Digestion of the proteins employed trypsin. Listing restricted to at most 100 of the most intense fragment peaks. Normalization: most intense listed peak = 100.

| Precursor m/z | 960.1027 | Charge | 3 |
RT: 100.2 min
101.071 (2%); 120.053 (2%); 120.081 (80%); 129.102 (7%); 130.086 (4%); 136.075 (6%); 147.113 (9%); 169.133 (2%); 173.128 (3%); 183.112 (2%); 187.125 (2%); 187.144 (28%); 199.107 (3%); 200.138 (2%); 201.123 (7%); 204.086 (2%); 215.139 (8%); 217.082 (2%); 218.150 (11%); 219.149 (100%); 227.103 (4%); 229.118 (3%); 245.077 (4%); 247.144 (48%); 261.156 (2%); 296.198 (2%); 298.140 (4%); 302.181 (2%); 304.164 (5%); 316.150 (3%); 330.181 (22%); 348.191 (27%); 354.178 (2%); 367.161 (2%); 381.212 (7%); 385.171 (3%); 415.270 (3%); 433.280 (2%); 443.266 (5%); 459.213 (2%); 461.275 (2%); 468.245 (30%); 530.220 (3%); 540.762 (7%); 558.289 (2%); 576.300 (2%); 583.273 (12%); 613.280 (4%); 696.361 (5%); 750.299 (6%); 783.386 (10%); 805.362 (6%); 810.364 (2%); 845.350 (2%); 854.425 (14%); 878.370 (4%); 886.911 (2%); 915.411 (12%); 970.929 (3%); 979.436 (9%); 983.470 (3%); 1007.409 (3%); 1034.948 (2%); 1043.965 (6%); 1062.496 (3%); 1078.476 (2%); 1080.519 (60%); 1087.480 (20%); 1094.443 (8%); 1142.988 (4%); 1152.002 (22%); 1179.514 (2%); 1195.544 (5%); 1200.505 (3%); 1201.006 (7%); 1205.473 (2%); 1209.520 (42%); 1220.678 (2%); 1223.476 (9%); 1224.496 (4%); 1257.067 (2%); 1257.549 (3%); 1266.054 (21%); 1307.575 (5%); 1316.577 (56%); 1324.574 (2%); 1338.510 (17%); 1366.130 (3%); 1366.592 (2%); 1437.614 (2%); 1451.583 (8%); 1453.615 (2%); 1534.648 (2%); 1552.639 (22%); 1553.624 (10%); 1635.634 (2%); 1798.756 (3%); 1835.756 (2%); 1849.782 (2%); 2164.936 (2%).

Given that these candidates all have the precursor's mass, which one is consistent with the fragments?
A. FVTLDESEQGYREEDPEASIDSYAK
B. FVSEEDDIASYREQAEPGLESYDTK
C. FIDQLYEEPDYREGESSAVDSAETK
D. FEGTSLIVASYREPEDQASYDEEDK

Choice A, FVTLDESEQGYREEDPEASIDSYAK. Matched b and y ions stand at 30 for A, 6 for B, 4 for C and 3 for D.

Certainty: near certain, 99%
Labelled peaks: 101.071 [immonium Q]; 120.081 [immonium F]; 129.102 [y1-H2O]; 130.086 [y1-NH3]; 136.075 [immonium Y]; 147.113 [y1]; 187.144 [internal-TL-CO]; 199.107 [internal-PE-CO]; 200.138 [y2-H2O]; 201.123 [y2-NH3]; 215.139 [internal-TL]; 217.082 [internal-ES]; 218.150 [y2]; 219.149 [a2]; 227.103 [internal-PE]; 229.118 [internal-LD]; 245.077 [internal-DE]; 247.144 [b2]; 298.140 [internal-PEA]; 316.150 [internal-SID]; 330.181 [b3-H2O]; 348.191 [b3]; 381.212 [y3]; 385.171 [internal-PEAS]; 433.280 [a4]; 443.266 [b4-H2O]; 461.275 [b4]; 468.245 [y4]; 530.220 [internal-REED]; 540.762 [y10²⁺]; 558.289 [b5-H2O]; 576.300 [b5]; 583.273 [y5]; 613.280 [internal-PEASID]; 696.361 [y6]; 783.386 [y7]; 805.362 [y14²⁺]; 854.425 [y8]; 886.911 [y15²⁺]; 915.411 [y16²⁺]; 970.929 [y17-NH3²⁺]; 979.436 [y17²⁺]; 983.470 [y9]; 1034.948 [y18-H2O²⁺]; 1043.965 [y18²⁺]; 1078.476 [y19-H2O²⁺]; 1080.519 [y10]; 1087.480 [y19²⁺]; 1142.988 [y20-H2O²⁺]; 1152.002 [y20²⁺]; 1195.544 [y11]; 1200.505 [y21-H2O²⁺]; 1201.006 [y21-NH3²⁺]; 1209.520 [y21²⁺]; 1257.549 [y22-NH3²⁺]; 1266.054 [y22²⁺]; 1307.575 [y12-NH3]; 1316.577 [y23²⁺]; 1324.574 [y12]; 1366.592 [b24²⁺]; 1453.615 [y13]; 1798.756 [b15]; 2164.936 [b19-H2O]